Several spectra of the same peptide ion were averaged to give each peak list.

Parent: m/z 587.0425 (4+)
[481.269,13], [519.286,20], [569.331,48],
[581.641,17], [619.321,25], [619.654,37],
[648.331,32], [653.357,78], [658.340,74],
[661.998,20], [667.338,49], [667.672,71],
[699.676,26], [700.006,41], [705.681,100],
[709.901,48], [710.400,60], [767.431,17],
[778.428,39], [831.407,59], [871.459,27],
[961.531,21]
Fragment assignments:
481.269: y9²⁺
519.286: y14³⁺
569.331: y5
619.321: y17³⁺
619.654: y17³⁺ iso1
648.331: y18³⁺
653.357: y12²⁺
667.338: y19³⁺
667.672: y19³⁺ iso1
705.681: y20³⁺
709.901: y13²⁺
710.400: y13²⁺ iso1
767.431: y7
778.428: y14²⁺
871.459: y16²⁺
961.531: y9
Ranking: {"ETN[Deamidated]GSNGEHISTRPPPTPSPLR": 0.55, "ETNGSN[Deamidated]GEHISTRPPPTPSPLR": 0.45}
These differ only in where the modification sits.

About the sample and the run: Sample species: Zea mays. The peptide ions were fragmented by CID.